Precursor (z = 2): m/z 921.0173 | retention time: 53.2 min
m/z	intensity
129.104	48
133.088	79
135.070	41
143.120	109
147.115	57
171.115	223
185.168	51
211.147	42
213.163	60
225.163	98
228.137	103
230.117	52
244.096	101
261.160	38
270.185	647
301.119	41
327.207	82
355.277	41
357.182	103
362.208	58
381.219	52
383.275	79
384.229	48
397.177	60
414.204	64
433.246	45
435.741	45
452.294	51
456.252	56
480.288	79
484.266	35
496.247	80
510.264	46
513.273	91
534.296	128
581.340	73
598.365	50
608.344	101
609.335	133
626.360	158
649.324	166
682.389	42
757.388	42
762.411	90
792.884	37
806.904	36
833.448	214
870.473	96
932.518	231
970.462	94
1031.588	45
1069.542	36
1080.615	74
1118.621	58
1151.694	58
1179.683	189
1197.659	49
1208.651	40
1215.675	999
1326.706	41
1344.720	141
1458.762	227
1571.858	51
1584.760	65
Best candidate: GIVLNEPSVVALDTATNK
ID confidence: confident
Molecular formula: C80H137N21O28 | Calculated monoisotopic mass: 1839.9942 Da | Precursor error: +14.0 ppm | Bond coverage: 16 of 17 | Taxon: Brochothrix thermosphacta | Neutral mass: 1840.020 Da
Peak annotations: 129.104 y1-H2O, 143.120 a2, 147.115 y1, 171.115 b2, 185.168 internal-IV-CO, 213.163 internal-IV, 228.137 internal-LN, 244.096 internal-NE, 261.160 y2, 270.185 b3, 327.207 internal-VLN, 357.182 internal-LNE, 362.208 y3, 433.246 y4, 456.252 internal-VLNE, 480.288 b5-NH3, 534.296 y5, 598.365 a6, 608.344 y12++, 609.335 b6-NH3, 626.360 b6, 649.324 y6, 762.411 y7, 833.448 y8, 932.518 y9, 1031.588 y10, 1118.621 y11, 1197.659 y12-H2O, 1215.675 y12, 1326.706 y13-H2O, 1344.720 y13, 1458.762 y14, 1571.858 y15

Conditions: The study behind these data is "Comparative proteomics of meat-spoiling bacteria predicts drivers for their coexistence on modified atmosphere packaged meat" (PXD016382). Conditions of this sample: material: bacterial cells; medium: meat simulation medium; time: exponential growth phase. The enzyme used for digestion was trypsin. Instrument: Q Exactive HF-X (fragmentation by HCD).